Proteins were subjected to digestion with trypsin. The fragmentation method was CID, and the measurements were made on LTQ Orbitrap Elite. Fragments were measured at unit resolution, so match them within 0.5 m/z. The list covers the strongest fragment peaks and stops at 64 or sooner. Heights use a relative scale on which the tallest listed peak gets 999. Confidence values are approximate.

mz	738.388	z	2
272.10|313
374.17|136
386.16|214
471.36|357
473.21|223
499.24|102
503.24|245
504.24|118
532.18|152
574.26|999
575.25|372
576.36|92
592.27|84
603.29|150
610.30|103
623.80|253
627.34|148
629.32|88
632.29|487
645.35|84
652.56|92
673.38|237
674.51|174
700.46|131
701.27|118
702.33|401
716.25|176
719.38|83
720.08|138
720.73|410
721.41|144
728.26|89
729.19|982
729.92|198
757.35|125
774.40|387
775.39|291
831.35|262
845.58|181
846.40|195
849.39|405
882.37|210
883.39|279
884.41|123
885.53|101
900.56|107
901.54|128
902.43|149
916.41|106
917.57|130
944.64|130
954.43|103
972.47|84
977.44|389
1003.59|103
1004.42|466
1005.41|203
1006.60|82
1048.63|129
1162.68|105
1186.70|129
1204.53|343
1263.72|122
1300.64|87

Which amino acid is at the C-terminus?
Arginine, i.e. R.

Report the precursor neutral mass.
M = (m/z − 1.00728) × 2 = 1474.761 Da.

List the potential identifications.
VITNAQFQTSNPR
Confidence in the match: 99%

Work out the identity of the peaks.
y5 (574.26), precursor-H2O 2+ (729.19), y11 2+ (632.29), y7 (849.39), y6 (702.33), y8 (977.44), b7 (774.40), y5 isotope (575.25), b11 (1204.53), y2 (272.10), y7-H2O (831.35), y4 (473.21), y3 (386.16), b8 (902.43), b6 (627.34), y9 (1048.63), b7-NH3 (757.35), b6-NH3 (610.30), b9 (1003.59), b5 (499.24)

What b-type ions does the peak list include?
b5, b6, b7, b8, b9 and b11.